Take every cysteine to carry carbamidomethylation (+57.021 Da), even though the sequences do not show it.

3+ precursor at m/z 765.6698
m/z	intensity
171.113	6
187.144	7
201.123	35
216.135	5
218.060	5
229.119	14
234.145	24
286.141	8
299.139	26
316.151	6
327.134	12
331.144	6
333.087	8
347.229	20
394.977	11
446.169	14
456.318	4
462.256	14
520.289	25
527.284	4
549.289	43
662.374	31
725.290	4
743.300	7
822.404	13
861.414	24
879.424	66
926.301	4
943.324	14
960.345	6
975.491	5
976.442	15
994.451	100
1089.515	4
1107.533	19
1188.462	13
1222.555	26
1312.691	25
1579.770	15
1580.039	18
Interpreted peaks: 171.113 -> int GL | 201.123 -> int LS | 216.135 -> y2-H2O | 218.060 -> int CG | 229.119 -> int LD | 234.145 -> y2 | 286.141 -> int GLD | 299.139 -> a2 | 316.151 -> int LSD | 327.134 -> b2 | 331.144 -> int CGL | 333.087 -> int DGC | 347.229 -> y3 | 446.169 -> int CGLD | 462.256 -> y4 | 549.289 -> y5 | 662.374 -> y6 | 725.290 -> b6-H2O | 743.300 -> b6 | 822.404 -> y7 | 861.414 -> y8-H2O | 879.424 -> y8 | 943.324 -> b8-NH3 | 960.345 -> b8 | 976.442 -> y9-H2O | 994.451 -> y9 | 1089.515 -> y10-H2O | 1107.533 -> y10 | 1188.462 -> b10 | 1222.555 -> y11
Proposed sequence: YYNSNTCGLDIDGCLSDLSK
Conf.: firm
Elemental formula: C95H147N25O37S2 | Calculated monoisotopic mass: 2293.9831 Da | Precursor mass error: +1.9 ppm | Matched intensity: 83%

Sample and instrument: Sample origin: Schistosoma mansoni. Proteolytic enzyme: trypsin.